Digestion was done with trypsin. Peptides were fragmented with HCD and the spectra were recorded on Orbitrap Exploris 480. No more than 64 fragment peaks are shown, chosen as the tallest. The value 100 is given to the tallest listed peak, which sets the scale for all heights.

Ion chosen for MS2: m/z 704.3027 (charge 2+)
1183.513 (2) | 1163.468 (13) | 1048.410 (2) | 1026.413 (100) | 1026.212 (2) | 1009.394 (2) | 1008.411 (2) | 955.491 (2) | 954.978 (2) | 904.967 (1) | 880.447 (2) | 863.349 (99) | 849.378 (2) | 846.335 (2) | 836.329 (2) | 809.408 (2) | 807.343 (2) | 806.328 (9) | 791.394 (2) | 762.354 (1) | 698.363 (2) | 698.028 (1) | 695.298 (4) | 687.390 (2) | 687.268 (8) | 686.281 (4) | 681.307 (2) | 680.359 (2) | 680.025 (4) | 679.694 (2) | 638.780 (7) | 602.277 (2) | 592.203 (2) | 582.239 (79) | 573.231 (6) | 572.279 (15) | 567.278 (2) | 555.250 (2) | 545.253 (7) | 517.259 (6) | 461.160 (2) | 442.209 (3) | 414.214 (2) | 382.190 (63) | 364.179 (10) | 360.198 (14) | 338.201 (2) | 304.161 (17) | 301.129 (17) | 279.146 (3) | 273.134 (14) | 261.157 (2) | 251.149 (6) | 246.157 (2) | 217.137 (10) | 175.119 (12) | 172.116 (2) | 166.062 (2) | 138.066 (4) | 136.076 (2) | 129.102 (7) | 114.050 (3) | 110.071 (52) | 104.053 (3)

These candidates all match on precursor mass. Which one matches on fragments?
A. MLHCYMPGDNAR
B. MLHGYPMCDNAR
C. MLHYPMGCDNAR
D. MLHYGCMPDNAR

D, i.e. MLHYGCMPDNAR.

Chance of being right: 99%
Fragment annotation: 175.119 (y1+) | 246.157 (y2+) | 360.198 (y3+) | 572.279 (y5+) | 806.328 (y7+) | 863.349 (y8+) | 1026.413 (y9+) | 1163.468 (y10+) | 582.239 (y10++) | 638.780 (y11++) | 382.190 (b3+) | 545.253 (b4+) | 602.277 (b5+) | 836.329 (b7+) | 1048.410 (b9+) | 555.250 (y5-NH3+) | 1008.411 (y9-H2O+) | 1009.394 (y9-NH3+) | 573.231 (y10-H2O++) | 364.179 (b3-H2O+) | 687.268 (b6-H2O+) | 217.137 (a2+) | 517.259 (a4+) | 695.298 (parent-H2O++) | 251.149 (LH internal) | 273.134 (HY-CO internal) | 301.129 (HY internal) | 414.214 (LHY internal) | 461.160 (HYGC internal) | 104.053 (imm. M) | 110.071 (imm. H) | 136.076 (imm. Y)